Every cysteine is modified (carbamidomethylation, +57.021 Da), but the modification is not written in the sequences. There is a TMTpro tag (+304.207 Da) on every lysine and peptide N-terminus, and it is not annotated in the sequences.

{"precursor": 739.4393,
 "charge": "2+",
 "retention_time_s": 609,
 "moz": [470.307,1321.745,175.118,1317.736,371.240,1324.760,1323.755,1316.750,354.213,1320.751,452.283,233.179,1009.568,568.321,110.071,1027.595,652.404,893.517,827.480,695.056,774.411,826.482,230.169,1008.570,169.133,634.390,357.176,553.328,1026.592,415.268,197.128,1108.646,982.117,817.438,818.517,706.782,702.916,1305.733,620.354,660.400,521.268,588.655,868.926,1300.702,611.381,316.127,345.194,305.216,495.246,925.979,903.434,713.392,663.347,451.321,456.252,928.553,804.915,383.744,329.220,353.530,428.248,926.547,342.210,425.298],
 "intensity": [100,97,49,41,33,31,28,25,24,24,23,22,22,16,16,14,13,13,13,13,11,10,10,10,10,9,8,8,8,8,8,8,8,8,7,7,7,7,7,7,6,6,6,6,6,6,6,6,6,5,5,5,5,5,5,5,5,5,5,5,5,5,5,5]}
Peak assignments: 175.118 -> y1; 305.216 -> intact tag; 354.213 -> y3-NH3; 357.176 -> internal LQD; 371.240 -> y3; 452.283 -> b1; 470.307 -> y4; 553.328 -> b2; 634.390 -> b3-H2O; 652.404 -> b3; 713.392 -> y6; 826.482 -> y7; 1008.570 -> b6; 1009.568 -> y9-NH3; 1026.592 -> y9
Top candidate: FTVLQDVPVR
Estimated probability: 99%
Modifications: only the fixed ones
Molecular formula: C62[13C]7H113N15[15N]2O18
Precursor error: +1.0 ppm
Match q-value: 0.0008
Protein match: Alpha-2-macroglobulin (A2M, P01023)
Protein positions: 1431-1440
Measured neutral mass: 1476.864 Da
Specificity: one end was not made by the enzyme
Stretches of unproven order: Q5-D6, P8-V9

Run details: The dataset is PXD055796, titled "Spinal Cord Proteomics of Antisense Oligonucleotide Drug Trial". Sample species: Homo sapiens. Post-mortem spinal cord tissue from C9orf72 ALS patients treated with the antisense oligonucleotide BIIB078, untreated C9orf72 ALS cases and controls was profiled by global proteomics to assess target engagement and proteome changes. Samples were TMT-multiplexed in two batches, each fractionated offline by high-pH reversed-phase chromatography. Conditions of this sample: run type: fraction series; material: spinal cord tissue; extract: high-pH reversed-phase peptide fraction; fraction: 06. The peptides result from digestion with trypsin. The instrument in this experiment was Orbitrap Astral; ions were fragmented by HCD.